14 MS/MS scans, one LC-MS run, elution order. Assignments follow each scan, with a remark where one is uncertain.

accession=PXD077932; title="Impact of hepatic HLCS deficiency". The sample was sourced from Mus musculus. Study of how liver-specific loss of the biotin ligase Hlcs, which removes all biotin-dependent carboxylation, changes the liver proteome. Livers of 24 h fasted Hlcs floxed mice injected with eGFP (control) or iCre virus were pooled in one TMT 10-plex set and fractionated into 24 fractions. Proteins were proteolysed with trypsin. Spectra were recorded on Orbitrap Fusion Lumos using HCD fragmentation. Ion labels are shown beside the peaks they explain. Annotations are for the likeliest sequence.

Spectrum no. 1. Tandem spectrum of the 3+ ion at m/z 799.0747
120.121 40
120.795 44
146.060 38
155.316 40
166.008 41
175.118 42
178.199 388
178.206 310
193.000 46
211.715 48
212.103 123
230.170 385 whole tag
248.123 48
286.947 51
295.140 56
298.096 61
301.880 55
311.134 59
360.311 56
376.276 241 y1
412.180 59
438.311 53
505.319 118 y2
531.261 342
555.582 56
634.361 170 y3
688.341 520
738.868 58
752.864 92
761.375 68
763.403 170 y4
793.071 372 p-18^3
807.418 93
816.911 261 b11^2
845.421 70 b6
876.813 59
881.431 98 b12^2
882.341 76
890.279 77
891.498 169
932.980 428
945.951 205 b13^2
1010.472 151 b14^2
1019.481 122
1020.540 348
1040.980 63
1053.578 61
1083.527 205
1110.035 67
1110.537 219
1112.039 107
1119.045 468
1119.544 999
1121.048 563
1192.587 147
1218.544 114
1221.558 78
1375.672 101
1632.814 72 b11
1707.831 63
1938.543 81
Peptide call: GEDGK[TMT6plex]EEGDEK[TMT6plex]EEEK[TMT6plex] (medium, 80%)

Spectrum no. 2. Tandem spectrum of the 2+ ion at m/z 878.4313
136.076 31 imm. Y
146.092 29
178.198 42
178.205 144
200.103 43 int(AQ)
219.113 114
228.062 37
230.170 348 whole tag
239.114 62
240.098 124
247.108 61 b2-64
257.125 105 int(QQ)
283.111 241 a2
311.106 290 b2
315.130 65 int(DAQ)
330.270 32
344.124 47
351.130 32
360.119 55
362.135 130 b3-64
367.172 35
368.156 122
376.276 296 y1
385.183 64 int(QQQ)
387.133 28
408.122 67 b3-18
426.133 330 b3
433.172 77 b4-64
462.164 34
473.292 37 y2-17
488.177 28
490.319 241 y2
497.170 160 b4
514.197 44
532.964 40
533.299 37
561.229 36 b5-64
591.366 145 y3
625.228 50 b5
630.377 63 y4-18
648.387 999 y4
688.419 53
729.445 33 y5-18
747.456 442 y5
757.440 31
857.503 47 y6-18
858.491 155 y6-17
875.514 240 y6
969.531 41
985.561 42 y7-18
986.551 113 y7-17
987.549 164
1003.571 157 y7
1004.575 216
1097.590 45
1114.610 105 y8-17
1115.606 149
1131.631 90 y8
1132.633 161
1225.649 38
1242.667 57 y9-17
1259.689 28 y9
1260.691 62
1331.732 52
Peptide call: M[Oxidation]YDAQQQQVGTNK[TMT6plex] (high, 99%)

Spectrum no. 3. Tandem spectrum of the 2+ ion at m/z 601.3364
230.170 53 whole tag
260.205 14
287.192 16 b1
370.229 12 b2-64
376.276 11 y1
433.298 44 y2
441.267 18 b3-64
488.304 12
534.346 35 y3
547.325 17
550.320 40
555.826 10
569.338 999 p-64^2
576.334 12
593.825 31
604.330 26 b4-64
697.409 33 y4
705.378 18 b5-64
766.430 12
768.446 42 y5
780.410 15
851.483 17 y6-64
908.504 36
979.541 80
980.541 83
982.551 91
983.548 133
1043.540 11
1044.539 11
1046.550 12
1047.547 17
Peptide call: [TMT6plex]-GM[Oxidation]AYTGK[TMT6plex] (fairly high, 90%)

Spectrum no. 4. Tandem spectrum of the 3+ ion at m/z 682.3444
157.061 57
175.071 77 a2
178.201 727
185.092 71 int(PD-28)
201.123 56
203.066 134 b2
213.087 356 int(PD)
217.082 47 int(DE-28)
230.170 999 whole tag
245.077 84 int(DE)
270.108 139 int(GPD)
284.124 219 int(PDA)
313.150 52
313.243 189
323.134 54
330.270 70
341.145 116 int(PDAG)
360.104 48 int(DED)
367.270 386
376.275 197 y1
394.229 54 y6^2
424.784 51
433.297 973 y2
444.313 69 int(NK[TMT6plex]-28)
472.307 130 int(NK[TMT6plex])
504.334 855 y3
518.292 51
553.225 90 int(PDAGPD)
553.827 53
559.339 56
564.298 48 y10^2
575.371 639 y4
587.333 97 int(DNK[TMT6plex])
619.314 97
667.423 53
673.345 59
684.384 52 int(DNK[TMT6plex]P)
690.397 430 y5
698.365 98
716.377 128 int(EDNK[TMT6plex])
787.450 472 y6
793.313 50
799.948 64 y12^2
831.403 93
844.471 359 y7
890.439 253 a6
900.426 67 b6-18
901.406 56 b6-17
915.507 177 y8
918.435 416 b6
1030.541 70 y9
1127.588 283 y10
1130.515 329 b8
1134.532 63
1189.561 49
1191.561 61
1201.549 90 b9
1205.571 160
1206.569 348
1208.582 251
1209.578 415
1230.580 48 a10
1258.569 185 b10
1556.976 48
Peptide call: SDEDNK[TMT6plex]PDAGPDAAGK[TMT6plex] (high, 99%)

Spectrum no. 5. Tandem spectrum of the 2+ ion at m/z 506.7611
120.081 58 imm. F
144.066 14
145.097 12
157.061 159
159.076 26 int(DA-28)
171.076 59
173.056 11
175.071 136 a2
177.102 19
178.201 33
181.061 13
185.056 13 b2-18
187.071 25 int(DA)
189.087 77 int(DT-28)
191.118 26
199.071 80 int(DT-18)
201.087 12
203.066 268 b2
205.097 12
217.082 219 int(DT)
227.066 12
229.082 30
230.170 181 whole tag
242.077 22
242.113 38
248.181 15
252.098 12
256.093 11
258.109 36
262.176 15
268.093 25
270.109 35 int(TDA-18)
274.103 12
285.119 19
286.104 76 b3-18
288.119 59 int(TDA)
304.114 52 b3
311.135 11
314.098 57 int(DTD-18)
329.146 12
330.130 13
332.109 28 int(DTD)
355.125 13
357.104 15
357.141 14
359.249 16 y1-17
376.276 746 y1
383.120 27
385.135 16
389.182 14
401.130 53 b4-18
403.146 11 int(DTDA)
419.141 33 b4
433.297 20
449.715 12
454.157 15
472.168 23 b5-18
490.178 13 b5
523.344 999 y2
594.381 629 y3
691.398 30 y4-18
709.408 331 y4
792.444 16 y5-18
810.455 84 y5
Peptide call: SDTDAFK[TMT6plex] (high, 98%)

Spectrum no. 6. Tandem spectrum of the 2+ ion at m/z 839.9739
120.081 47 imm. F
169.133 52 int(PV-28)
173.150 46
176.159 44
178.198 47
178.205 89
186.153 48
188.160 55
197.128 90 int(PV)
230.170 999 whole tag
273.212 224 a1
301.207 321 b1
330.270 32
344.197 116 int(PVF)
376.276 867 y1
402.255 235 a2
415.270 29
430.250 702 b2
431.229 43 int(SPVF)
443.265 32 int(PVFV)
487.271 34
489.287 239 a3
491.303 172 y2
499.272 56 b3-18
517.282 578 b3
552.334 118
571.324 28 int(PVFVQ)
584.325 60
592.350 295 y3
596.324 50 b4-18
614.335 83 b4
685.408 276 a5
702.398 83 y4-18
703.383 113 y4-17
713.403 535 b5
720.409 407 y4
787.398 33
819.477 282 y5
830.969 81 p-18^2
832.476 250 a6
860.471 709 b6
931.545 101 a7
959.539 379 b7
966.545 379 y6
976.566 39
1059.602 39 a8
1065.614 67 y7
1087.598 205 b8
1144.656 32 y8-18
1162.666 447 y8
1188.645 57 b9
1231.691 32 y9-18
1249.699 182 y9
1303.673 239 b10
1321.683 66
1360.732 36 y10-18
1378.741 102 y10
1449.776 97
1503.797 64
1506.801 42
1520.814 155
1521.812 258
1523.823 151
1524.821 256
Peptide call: [TMT6plex]-AESPVFVQTDK[TMT6plex] (high, 99%)

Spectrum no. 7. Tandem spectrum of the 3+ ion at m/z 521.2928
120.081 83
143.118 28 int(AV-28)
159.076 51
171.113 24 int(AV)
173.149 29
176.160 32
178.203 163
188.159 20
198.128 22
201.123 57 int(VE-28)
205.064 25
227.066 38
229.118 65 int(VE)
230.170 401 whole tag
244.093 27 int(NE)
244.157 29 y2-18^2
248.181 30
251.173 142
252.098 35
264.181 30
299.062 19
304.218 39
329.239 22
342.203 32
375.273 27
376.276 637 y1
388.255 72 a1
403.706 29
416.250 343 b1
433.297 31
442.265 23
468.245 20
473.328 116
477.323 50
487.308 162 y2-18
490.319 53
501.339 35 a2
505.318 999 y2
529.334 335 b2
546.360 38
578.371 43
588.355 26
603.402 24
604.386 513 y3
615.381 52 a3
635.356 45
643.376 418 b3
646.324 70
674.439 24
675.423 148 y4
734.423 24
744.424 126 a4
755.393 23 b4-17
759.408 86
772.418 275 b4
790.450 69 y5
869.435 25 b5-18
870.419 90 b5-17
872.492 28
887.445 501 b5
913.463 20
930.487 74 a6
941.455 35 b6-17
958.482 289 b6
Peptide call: [TMT6plex]-WLNEN[Deamidated]AVEK[TMT6plex] (high, 99%)

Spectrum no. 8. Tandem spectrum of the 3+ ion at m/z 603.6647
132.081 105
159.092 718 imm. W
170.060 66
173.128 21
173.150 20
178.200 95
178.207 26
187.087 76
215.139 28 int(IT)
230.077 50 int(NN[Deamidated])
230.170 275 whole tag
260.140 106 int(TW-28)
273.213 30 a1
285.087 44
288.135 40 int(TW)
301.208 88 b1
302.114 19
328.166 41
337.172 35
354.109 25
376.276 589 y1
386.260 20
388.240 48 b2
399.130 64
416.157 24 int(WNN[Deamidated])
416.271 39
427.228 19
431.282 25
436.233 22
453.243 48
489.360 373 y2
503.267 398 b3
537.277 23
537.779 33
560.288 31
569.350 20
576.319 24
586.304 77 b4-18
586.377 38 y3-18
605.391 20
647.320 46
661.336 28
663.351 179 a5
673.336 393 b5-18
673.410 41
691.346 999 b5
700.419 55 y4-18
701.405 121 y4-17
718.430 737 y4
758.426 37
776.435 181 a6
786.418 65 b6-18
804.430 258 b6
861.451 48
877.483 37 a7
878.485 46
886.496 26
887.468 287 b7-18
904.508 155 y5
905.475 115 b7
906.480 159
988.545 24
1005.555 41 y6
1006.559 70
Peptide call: [TMT6plex]-ASDTSITWNN[Deamidated]LK[TMT6plex] (low, 60%); [TMT6plex]-ASDTSITWN[Deamidated]NLK[TMT6plex] (very low, 35%)

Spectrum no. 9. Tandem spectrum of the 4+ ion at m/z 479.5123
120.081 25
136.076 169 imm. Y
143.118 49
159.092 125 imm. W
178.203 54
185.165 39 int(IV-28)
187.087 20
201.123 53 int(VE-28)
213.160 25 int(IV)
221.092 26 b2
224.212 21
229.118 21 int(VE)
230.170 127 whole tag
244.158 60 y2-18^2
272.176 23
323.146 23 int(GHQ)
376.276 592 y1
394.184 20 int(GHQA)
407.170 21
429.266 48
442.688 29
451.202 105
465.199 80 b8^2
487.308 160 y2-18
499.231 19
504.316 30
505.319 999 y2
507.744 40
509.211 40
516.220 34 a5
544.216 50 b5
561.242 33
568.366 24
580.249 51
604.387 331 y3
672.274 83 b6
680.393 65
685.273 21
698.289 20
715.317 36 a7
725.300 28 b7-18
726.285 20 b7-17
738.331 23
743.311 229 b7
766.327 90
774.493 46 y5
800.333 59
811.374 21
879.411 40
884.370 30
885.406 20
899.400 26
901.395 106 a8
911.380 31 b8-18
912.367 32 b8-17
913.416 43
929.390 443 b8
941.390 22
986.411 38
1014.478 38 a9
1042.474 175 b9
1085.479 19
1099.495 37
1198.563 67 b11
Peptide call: YGEGHQAWIVGIVEK[TMT6plex] (high, 99%)

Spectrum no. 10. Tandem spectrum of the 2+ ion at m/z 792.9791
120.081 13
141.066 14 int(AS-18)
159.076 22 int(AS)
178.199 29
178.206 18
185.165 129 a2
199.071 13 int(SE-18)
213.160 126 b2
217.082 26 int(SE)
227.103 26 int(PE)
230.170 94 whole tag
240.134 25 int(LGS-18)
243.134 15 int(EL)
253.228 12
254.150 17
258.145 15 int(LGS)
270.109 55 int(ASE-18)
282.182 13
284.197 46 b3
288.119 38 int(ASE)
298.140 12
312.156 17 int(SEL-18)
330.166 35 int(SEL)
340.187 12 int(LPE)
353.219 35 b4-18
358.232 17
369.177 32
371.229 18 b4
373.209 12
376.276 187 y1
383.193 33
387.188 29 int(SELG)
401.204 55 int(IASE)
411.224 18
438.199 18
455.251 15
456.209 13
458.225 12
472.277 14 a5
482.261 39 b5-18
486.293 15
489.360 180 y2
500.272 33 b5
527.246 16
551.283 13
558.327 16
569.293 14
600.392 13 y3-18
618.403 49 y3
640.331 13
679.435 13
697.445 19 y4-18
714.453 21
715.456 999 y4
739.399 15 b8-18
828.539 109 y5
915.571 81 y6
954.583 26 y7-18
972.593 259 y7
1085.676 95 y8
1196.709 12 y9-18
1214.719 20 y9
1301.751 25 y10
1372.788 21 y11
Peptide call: VIASELGSLPELK[TMT6plex] (fairly high, 90%)

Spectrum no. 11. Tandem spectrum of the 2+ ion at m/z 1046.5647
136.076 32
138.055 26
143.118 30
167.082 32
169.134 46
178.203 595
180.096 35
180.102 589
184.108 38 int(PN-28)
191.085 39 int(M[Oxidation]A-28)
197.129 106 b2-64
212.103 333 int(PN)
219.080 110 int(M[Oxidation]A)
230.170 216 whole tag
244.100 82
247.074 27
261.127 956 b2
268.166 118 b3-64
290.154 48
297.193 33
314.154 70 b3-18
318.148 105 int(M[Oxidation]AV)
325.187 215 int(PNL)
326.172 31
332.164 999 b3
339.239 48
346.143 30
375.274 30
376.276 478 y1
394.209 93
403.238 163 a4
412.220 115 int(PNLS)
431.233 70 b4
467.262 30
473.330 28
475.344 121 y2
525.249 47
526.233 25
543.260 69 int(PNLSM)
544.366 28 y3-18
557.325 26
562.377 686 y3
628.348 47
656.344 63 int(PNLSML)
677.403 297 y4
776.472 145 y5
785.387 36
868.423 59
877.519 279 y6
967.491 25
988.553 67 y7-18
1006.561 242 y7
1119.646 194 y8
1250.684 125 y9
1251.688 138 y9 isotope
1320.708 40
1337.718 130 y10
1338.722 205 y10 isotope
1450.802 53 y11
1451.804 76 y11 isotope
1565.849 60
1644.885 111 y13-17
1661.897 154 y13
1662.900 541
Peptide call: LM[Oxidation]AVPNLSMLETVDSVK[TMT6plex] (high, 99%)

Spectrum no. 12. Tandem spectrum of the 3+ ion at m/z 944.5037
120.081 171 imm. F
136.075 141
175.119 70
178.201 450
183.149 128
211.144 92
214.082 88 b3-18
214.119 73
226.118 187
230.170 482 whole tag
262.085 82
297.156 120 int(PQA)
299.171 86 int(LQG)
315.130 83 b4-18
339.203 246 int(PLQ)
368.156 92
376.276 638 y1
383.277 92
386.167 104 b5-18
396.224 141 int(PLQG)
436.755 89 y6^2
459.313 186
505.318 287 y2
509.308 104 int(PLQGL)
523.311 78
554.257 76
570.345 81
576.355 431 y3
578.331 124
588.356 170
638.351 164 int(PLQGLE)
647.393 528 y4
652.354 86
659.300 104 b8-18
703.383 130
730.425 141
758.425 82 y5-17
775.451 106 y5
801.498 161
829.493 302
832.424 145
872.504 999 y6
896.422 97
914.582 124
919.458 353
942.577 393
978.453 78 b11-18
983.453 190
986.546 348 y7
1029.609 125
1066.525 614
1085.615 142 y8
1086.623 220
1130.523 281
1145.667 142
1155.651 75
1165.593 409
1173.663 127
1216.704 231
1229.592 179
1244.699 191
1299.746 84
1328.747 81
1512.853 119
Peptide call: SSGTASSVAFTPLQGLEIVNPQAAEK[TMT6plex] (fairly high, 90%)

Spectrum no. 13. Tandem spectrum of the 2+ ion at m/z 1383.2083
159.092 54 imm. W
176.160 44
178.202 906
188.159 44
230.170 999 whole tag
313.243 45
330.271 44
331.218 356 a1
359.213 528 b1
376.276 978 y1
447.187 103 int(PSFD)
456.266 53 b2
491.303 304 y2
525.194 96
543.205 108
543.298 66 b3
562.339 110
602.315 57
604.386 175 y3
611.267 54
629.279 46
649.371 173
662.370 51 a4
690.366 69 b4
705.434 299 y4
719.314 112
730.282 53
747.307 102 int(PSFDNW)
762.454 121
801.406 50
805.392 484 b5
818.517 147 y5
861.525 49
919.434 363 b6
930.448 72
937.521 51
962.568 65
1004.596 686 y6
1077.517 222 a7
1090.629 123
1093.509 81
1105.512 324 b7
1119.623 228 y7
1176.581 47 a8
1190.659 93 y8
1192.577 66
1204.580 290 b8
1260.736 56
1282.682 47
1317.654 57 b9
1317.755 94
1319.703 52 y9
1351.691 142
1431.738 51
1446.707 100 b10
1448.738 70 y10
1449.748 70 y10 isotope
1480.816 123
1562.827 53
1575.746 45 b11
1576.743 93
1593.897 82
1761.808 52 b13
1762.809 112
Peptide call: [TMT6plex]-EPSFDNWVIEEAN[Deamidated]WLTLDK[TMT6plex] (high, 99%)

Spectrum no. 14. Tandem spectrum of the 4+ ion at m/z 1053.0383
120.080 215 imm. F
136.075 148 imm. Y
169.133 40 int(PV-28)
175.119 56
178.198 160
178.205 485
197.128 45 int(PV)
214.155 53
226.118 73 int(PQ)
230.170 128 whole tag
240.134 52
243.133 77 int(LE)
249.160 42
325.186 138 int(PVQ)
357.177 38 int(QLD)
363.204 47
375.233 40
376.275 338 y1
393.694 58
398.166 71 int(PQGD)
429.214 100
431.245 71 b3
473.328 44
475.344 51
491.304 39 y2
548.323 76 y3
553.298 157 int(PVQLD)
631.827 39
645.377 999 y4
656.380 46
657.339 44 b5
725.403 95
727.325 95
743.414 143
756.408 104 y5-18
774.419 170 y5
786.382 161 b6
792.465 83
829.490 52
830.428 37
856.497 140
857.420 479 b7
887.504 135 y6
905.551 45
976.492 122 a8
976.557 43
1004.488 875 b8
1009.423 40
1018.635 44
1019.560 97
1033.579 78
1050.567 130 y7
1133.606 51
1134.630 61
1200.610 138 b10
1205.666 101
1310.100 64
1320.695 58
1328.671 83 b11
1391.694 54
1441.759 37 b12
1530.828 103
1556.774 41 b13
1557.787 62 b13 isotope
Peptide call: [TMT6plex]-GGSPEEAFPVQLDLTTNPQGDTLDVSFLYLEPGDK[TMT6plex] picked at isotope +1 (medium, 80%); [TMT6plex]-GGSPEEAFPVQLDLTTN[Deamidated]PQGDTLDVSFLYLEPGDK[TMT6plex] (very low, 5%)